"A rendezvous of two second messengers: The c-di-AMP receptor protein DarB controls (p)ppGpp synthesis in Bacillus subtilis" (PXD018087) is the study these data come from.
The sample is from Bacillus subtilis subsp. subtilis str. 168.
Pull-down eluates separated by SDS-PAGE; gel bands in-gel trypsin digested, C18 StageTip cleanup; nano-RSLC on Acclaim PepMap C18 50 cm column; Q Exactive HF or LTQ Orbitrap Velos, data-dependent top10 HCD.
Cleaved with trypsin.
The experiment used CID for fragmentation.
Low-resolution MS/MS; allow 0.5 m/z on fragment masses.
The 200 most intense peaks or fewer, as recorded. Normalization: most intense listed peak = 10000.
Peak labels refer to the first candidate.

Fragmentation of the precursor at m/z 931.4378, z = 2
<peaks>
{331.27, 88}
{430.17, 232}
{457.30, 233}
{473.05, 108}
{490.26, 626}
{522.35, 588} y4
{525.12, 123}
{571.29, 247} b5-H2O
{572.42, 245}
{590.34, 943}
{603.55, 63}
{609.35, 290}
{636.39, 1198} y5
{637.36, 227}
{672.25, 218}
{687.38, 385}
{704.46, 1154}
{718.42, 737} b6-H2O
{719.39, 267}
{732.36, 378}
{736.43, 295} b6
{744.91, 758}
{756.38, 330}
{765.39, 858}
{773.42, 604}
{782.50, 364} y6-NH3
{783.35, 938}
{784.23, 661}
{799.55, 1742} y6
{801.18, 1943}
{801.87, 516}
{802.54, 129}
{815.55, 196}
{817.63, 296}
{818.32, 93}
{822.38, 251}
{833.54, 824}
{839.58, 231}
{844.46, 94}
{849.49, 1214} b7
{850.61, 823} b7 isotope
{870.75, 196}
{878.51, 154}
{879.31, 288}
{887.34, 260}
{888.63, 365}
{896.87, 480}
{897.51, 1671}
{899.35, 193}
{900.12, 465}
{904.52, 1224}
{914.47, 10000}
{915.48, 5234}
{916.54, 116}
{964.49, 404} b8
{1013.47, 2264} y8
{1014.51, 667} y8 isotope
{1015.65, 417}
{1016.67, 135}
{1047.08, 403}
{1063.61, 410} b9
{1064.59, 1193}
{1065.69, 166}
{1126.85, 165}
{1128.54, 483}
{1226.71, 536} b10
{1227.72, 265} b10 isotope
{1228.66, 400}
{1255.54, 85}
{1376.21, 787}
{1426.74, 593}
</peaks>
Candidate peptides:
* (pyro)-QTFQTFIDVYNEM(ox)VK 0.99
Modifications: cyclisation to pyroglutamate on the N-terminus and oxidation on M13; Monoisotopic mass: 1860.8604 Da; Precursor error: +0.3 ppm; Source protein: Uncharacterized protein YeaA (yeaA, O34803); Position in protein: 92-106; Measured neutral mass: 1860.861 Da; Order taken from the database: Q1-F6, E12-K15